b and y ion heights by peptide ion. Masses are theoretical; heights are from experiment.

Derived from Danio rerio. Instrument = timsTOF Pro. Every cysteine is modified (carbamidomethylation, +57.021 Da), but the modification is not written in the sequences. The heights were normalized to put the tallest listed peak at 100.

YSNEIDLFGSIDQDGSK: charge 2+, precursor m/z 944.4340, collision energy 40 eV
[
251.103 : 59.1 "b2"
291.166 : 63.4 "y3"
365.146 : 52.1 "b3"
406.193 : 38.0 "y4"
494.188 : 66.2 "b4"
534.252 : 54.9 "y5"
607.272 : 57.8 "b5"
649.279 : 60.5 "y6"
722.299 : 78.9 "b6"
762.363 : 28.2 "y7"
835.383 : 39.4 "b7"
849.395 : 50.7 "y8"
906.416 : 100.0 "y9"
982.452 : 12.7 "b8"
1039.473 : 54.9 "b9"
1053.485 : 60.5 "y10"
1166.569 : 49.3 "y11"
1281.596 : 15.5 "y12"
]

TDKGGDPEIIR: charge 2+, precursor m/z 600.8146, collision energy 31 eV
[
217.082 : 23.2 "b2"
288.203 : 62.3 "y2"
345.177 : 27.5 "b3"
401.287 : 44.9 "y3"
402.198 : 75.3 "b4"
459.220 : 15.2 "b5"
530.330 : 21.0 "y4"
574.247 : 68.1 "b6"
627.382 : 100.0 "y5"
671.299 : 6.5 "b7"
742.409 : 49.3 "y6"
799.431 : 50.7 "y7"
800.342 : 14.5 "b8"
856.452 : 65.9 "y8"
913.426 : 26.1 "b9"
984.547 : 21.0 "y9"
1026.510 : 13.0 "b10"
1099.574 : 8.0 "y10"
]

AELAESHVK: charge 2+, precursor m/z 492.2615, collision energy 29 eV
[
246.181 : 18.5 "y2"
314.171 : 35.3 "b3"
383.240 : 41.6 "y3"
385.208 : 8.0 "b4"
470.272 : 66.0 "y4"
514.251 : 8.8 "b5"
599.315 : 79.0 "y5"
601.283 : 10.5 "b6"
670.352 : 100.0 "y6"
783.436 : 65.5 "y7"
837.410 : 10.1 "b8"
912.479 : 11.8 "y8"
]

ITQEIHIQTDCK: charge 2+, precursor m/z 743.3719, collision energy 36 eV
[
215.139 : 7.7 "b2"
307.143 : 54.5 "y2"
343.198 : 35.0 "b3"
422.170 : 6.3 "y3"
472.240 : 100.0 "b4"
523.218 : 28.7 "y4"
585.324 : 38.5 "b5"
651.277 : 48.2 "y5"
722.383 : 25.2 "b6"
764.361 : 35.0 "y6"
835.467 : 30.1 "b7"
901.420 : 48.2 "y7"
963.526 : 31.5 "b8"
1014.504 : 36.4 "y8"
1064.573 : 7.0 "b9"
1143.546 : 37.1 "y9"
1179.600 : 7.7 "b10"
1271.605 : 17.5 "y10"
]

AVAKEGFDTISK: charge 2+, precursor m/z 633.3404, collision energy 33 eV
[
234.145 : 30.8 "y2"
242.150 : 15.4 "b3"
347.229 : 33.6 "y3"
370.245 : 21.0 "b4"
448.277 : 21.0 "y4"
499.287 : 41.1 "b5"
556.309 : 30.4 "b6"
563.304 : 25.7 "y5"
703.377 : 20.6 "b7"
710.372 : 13.5 "y6"
767.393 : 100.0 "y7"
818.404 : 38.3 "b8"
896.436 : 93.0 "y8"
919.452 : 55.6 "b9"
1024.531 : 52.3 "y9"
1032.536 : 38.8 "b10"
1095.568 : 32.3 "y10"
1119.568 : 15.9 "b11"
]

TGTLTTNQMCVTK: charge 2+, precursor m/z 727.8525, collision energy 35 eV
[
248.160 : 43.2 "y2"
260.124 : 100.0 "b3"
347.229 : 43.5 "y3"
373.208 : 77.3 "b4"
474.256 : 19.2 "b5"
507.260 : 97.7 "y4"
575.304 : 7.5 "b6"
638.300 : 42.8 "y5"
689.346 : 37.7 "b7"
766.359 : 6.5 "y6"
817.405 : 3.6 "b8"
880.402 : 26.6 "y7"
948.445 : 15.6 "b9"
981.449 : 35.4 "y8"
1082.497 : 34.7 "y9"
1108.476 : 8.1 "b10"
1195.581 : 2.9 "y10"
1207.545 : 25.7 "b11"
1296.629 : 3.6 "y11"
1308.592 : 3.6 "b12"
1353.650 : 10.1 "y12"
]

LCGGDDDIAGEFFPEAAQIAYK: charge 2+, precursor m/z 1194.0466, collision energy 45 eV
[
310.176 : 54.1 "y2"
331.143 : 100.0 "b3"
381.213 : 34.1 "y3"
388.165 : 54.1 "b4"
494.297 : 43.5 "y4"
503.192 : 28.2 "b5"
618.219 : 50.6 "b6"
622.356 : 30.6 "y5"
693.393 : 45.9 "y6"
733.246 : 54.1 "b7"
764.430 : 45.9 "y7"
846.330 : 49.4 "b8"
893.473 : 14.1 "y8"
917.367 : 74.1 "b9"
974.388 : 10.6 "b10"
990.525 : 57.7 "y9"
1103.431 : 44.7 "b11"
1137.594 : 12.9 "y10"
1250.499 : 11.8 "b12"
1284.662 : 17.7 "y11"
1397.568 : 12.9 "b13"
1413.705 : 31.8 "y12"
1470.726 : 32.9 "y13"
]

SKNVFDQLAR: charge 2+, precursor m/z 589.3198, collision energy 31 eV
[
216.134 : 31.1 "b2"
246.156 : 16.9 "y2"
330.177 : 60.8 "b3"
359.240 : 29.7 "y3"
429.246 : 35.1 "b4"
487.299 : 100.0 "y4"
576.314 : 30.4 "b5"
602.326 : 80.4 "y5"
691.341 : 18.9 "b6"
749.394 : 66.2 "y6"
819.400 : 6.1 "b7"
848.462 : 61.5 "y7"
962.505 : 56.7 "y8"
]

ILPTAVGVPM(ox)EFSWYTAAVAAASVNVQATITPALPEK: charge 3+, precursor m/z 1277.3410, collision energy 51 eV
[
276.155 : 13.7 "y2"
324.228 : 11.5 "b3"
373.208 : 100.0 "y3"
378.219 : 29.1 "y7++"
425.276 : 17.6 "b4"
486.292 : 24.7 "y4"
496.313 : 17.2 "b5"
557.329 : 22.0 "y5"
584.832 : 34.4 "y11++"
595.381 : 20.3 "b6"
652.403 : 30.4 "b7"
654.382 : 42.7 "y6"
691.388 : 28.2 "y13++"
751.471 : 85.9 "b8"
755.430 : 37.5 "y7"
848.524 : 13.7 "b9"
855.475 : 16.3 "y17++"
868.514 : 9.3 "y8"
890.994 : 12.3 "y18++"
940.528 : 18.1 "y19++"
969.562 : 15.4 "y9"
1040.599 : 10.1 "y10"
1062.089 : 22.9 "y22++"
1124.602 : 10.1 "b11"
1143.621 : 4.8 "y23++"
1168.657 : 12.8 "y11"
1267.726 : 4.8 "y12"
1271.670 : 18.9 "b12"
1381.769 : 9.7 "y13"
1480.837 : 15.0 "y14"
1540.276 : 4.4 "y29++"
1567.869 : 7.9 "y15"
1589.810 : 20.3 "y30++"
1618.321 : 4.0 "y31++"
]

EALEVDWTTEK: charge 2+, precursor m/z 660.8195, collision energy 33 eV
[
276.155 : 19.7 "y2"
314.171 : 11.5 "b3"
377.203 : 7.4 "y3"
443.214 : 19.7 "b4"
478.251 : 57.4 "y4"
542.282 : 9.0 "b5"
657.309 : 7.4 "b6"
664.330 : 50.0 "y5"
779.357 : 75.4 "y6"
843.388 : 49.2 "b7"
878.425 : 100.0 "y7"
1007.468 : 72.9 "y8"
1120.552 : 9.0 "y9"
]

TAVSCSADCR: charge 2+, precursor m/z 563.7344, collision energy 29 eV
[
272.160 : 53.0 "b3"
335.150 : 77.3 "y2"
359.193 : 80.3 "b4"
450.177 : 30.3 "y3"
521.214 : 53.0 "y4"
608.246 : 65.1 "y5"
768.276 : 100.0 "y6"
855.308 : 72.7 "y7"
954.377 : 48.5 "y8"
]